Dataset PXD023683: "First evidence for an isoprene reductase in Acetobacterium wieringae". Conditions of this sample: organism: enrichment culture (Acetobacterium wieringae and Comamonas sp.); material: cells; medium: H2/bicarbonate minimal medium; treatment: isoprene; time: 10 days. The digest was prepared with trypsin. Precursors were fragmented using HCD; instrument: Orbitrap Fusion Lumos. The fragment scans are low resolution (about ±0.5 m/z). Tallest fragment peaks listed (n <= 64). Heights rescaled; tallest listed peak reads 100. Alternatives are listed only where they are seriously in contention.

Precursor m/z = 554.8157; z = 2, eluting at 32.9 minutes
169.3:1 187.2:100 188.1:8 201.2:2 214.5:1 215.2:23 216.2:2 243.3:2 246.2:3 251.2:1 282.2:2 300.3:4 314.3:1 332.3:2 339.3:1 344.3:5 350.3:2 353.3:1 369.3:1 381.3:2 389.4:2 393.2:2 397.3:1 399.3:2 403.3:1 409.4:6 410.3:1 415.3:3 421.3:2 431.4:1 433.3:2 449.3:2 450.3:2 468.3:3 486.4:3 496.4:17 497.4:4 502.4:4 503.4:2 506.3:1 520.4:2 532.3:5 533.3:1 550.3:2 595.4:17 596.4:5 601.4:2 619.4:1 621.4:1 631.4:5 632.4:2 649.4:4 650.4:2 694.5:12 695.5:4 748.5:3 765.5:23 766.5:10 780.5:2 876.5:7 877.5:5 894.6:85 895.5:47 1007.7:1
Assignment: TIEAVVSYVK
Certainty: 0.99
Alternative assignments: none in contention
Chemical formula: C51H85N11O16
Monoisotopic mass: 1107.6176 Da
Bond coverage: 7 of 9
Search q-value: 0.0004
Measured neutral mass: 1107.617 Da
Order not fixed by the main ion series: T1-I2, V9-K10
Peak assignments:
a2	187.2
b2	215.2
y2	246.2
b3	344.3
y3	409.4
y3 isotope	410.3
b4	415.3
a5	486.4
y4	496.4
y5	595.4
y6	694.5
y6 isotope	695.5
y7-NH3	748.5
y7	765.5
y7 isotope	766.5
y8-H2O	876.5
y8	894.6
y8 isotope	895.5